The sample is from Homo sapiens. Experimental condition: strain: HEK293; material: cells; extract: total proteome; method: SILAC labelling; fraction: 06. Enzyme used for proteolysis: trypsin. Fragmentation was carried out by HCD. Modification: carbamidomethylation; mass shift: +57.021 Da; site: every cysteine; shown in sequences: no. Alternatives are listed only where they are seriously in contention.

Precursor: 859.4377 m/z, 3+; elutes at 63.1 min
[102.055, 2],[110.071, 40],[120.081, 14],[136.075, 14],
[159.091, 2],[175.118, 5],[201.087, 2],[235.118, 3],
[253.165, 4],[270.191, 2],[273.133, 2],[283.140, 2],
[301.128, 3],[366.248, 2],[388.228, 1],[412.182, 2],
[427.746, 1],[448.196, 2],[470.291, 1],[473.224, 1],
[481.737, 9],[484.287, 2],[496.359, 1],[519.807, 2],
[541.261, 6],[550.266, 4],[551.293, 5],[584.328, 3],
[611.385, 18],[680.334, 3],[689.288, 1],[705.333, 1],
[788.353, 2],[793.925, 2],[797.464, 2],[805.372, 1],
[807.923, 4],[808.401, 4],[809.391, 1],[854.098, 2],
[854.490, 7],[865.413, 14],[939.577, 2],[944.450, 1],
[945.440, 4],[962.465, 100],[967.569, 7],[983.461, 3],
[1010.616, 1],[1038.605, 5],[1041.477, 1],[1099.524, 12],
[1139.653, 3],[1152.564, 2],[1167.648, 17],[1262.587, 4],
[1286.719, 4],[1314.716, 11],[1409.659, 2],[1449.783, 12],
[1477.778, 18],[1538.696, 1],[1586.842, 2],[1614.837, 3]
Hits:
1. LRLIDWGLAEFYHPGQEYNVR | 99%
Elemental formula: C120H174N32O32; Calculated mass: 2575.2972 Da; Share of listed intensity explained: 96%; Cleavages seen: 16 of 20; Order not fixed by the main ion series: L1-R2, G15-Q16, N19-V20
Peaks accounted for: 175.118 = y1 | 388.228 = y3 | 551.293 = y4 | 680.334 = y5 | 865.413 = y7 | 962.465 = y8 | 481.737 = y8++ | 1099.524 = y9 | 550.266 = y9++ | 1262.587 = y10 | 1409.659 = y11 | 705.333 = y11++ | 1538.696 = y12 | 805.372 = y13++ | 983.461 = y16++ | 270.191 = b2 | 496.359 = b4 | 611.385 = b5 | 797.464 = b6 | 854.490 = b7 | 427.746 = b7++ | 967.569 = b8 | 484.287 = b8++ | 1038.605 = b9 | 519.807 = b9++ | 1167.648 = b10 | 584.328 = b10++ | 1314.716 = b11 | 1477.778 = b12 | 1614.837 = b13 | 807.923 = b13++ | 944.450 = y8-H2O | 945.440 = y8-NH3 | 473.224 = y8-NH3++ | 541.261 = y9-H2O++ | 253.165 = b2-NH3 | 366.248 = b3-NH3 | 939.577 = a8 | 1010.616 = a9 | 1139.653 = a10 | 1286.719 = a11 | 1449.783 = a12 | 1586.842 = a13 | 201.087 = int AE | 235.118 = int HP | 273.133 = int YH-CO | 283.140 = int PGQ | 301.128 = int YH | 412.182 = int PGQE | 448.196 = int FYH | 689.288 = int PGQEYN | 102.055 = Imm-E | 110.071 = Imm-H | 120.081 = Imm-F | 136.075 = Imm-Y | 159.091 = Imm-W